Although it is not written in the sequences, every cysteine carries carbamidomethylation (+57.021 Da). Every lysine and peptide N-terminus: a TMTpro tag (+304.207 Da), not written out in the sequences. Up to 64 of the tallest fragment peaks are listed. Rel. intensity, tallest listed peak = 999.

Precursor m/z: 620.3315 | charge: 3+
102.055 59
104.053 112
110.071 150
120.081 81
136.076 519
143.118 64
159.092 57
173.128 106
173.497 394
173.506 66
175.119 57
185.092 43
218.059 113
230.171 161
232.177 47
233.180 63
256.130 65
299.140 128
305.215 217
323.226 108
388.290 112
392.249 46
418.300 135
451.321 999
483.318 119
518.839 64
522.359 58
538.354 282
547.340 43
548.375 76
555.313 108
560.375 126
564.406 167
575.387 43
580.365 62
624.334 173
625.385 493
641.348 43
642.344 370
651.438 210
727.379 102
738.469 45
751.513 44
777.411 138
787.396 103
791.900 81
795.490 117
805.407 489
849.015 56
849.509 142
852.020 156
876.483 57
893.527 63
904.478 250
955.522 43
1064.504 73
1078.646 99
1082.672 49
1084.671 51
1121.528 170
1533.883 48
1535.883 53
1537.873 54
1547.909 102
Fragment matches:
| m/z | ion |
|---|---|
| 451.321 | y1 |
| 538.354 | y2 |
| 625.385 | y3 |
| 738.469 | y4 |
| 795.490 | y5 |
| 955.522 | y6 |
| 392.249 | b1 |
| 555.313 | b2 |
| 642.344 | b3 |
| 805.407 | b4 |
| 904.478 | b5 |
| 1064.504 | b6 |
| 1121.528 | b7 |
| 624.334 | b3-H2O |
| 787.396 | b4-H2O |
| 777.411 | a4 |
| 876.483 | a5 |
| 218.059 | internal CG |
| 136.076 | imm. Y |
| 305.215 | cleaved tag |
First choice: SYSYVCGISSK
Conf.: near certain, 99%
Also possible: none found
Modified residues: only the fixed ones
Mass error: -3.5 ppm
Cleavages seen: 10 of 10
Protein match: GMP synthase [glutamine-hydrolyzing] (Gmps, Q3THK7)
Protein positions: 525-535
Neutral mass: 1857.973 Da

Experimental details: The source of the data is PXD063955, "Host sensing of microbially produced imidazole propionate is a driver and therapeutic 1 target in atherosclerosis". Sample species: Mus musculus. enzyme=trypsin. Instrument: Orbitrap Fusion, HCD.